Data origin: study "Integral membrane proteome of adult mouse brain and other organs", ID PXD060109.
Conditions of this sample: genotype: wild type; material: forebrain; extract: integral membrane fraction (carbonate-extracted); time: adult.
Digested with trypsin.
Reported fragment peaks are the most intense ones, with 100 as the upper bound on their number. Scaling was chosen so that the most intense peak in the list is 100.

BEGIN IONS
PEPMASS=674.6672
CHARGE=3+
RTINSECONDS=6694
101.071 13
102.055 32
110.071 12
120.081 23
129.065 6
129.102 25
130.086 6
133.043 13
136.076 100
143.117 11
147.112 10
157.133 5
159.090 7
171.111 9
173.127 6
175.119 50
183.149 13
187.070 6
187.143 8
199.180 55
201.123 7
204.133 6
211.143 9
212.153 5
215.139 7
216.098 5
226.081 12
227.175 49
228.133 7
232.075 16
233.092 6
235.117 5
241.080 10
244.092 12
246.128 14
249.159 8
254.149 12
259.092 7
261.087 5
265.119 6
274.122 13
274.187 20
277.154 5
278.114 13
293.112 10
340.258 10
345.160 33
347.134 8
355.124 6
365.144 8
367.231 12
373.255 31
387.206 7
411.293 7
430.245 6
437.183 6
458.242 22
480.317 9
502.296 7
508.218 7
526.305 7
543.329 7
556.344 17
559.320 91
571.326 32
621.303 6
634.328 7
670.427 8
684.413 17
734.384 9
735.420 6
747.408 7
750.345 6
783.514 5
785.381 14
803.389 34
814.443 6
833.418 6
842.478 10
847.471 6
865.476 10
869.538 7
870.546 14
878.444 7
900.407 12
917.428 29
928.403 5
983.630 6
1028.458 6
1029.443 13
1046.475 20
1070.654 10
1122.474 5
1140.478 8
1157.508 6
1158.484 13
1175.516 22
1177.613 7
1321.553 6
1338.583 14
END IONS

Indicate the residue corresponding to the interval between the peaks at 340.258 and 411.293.
Taking the difference yields 71.035, in agreement with alanine (A), residue mass 71.037.

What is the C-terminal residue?
That is arginine (R).

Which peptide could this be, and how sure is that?
- ILIAC(cam)LYEENEDGEVVR (0.99)

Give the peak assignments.
- 102.055: immonium E
- 133.043: immonium C(cam)
- 136.076: immonium Y
- 175.119: y1
- 187.070: int(GE)
- 199.180: a2
- 216.098: int(EN-CO)
- 226.081: int(EN-H2O)
- 227.175: b2
- 232.075: int(AC(cam))
- 241.080: int(EE-H2O)
- 244.092: int(EN)
- 246.128: int(C(cam)L-CO)
- 249.159: int(LY-CO)
- 259.092: int(EE)
- 265.119: int(YE-CO)
- 274.122: int(C(cam)L)
- 274.187: y2
- 277.154: int(LY)
- 293.112: int(YE)
- 340.258: b3
- 345.160: int(IAC(cam))
- 373.255: y3
- 411.293: b4
- 437.183: int(C(cam)LY)
- 458.242: int(LIAC(cam))
- 502.296: y4
- 508.218: int(AC(cam)LY)
- 543.329: a5
- 559.320: y5
- 571.326: b5
- 684.413: b6
- 785.381: y7-H2O
- 803.389: y7
- 847.471: b7
- 900.407: y8-NH3
- 917.428: y8
- 1028.458: y9-H2O
- 1029.443: y9-NH3
- 1046.475: y9
- 1157.508: y10-H2O
- 1158.484: y10-NH3
- 1175.516: y10
- 1321.553: y11-NH3
- 1338.583: y11

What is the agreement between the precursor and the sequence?
The computed m/z is 674.6665; the error is therefore +1.1 ppm.

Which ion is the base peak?
Assignment for m/z 136.076: immonium Y, i.e. the immonium ion of tyrosine.